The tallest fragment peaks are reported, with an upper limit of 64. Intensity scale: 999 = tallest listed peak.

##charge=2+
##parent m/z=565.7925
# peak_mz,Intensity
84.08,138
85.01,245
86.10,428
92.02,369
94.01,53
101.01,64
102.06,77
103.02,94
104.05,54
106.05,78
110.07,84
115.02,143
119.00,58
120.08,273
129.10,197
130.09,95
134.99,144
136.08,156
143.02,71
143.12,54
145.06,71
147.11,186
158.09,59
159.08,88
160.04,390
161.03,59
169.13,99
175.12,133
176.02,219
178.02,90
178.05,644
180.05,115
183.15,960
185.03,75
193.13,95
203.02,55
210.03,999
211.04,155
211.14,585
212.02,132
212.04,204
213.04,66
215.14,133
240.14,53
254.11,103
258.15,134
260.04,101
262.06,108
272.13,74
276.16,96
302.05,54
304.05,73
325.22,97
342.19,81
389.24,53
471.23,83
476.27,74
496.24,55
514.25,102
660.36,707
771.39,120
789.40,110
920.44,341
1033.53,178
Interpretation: PLMEPSSIEK
Confidence: confident, 99%
Modifications: none
Formula: C49H83N11O17S
Calculated monoisotopic mass: 1129.5689 Da
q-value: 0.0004
From protein: Proteasome subunit alpha type-5 (PSMA5, P28066)
Position in protein: 57-66
Taxon: Homo sapiens
Stretches of unproven order: P5-S6
Ions assigned:
* 183.15 = a2
* 660.36 = y6
* 211.14 = b2
* 86.10 = imm(L/I)
* 920.44 = y8
* 129.10 = y1-H2O
* 147.11 = y1
* 1033.53 = y9
* 84.08 = imm(K-NH3)
* 258.15 = y2-H2O
* 771.39 = y7-H2O
* 789.40 = y7
* 254.11 = int PSS-H2O
* 514.25 = int PSSIE
* 276.16 = y2
* 130.09 = y1-NH3
* 193.13 = b2-H2O
* 471.23 = b4
* 342.19 = b3
* 102.06 = imm(E)
* 476.27 = y4
* 272.13 = int PSS
* 104.05 = imm(M)
* 389.24 = y3

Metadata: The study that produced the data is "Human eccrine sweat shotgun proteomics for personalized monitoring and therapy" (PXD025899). The sample is from Homo sapiens. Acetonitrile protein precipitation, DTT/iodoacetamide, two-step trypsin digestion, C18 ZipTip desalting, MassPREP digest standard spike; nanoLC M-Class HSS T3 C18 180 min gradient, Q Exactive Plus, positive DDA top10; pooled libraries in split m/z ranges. Sample details: material: eccrine sweat; clinical group: healthy. Digested with trypsin. MS used: Q Exactive Plus. Fragment m/z values are singly charged equivalents where a charge could be assigned, and as recorded otherwise.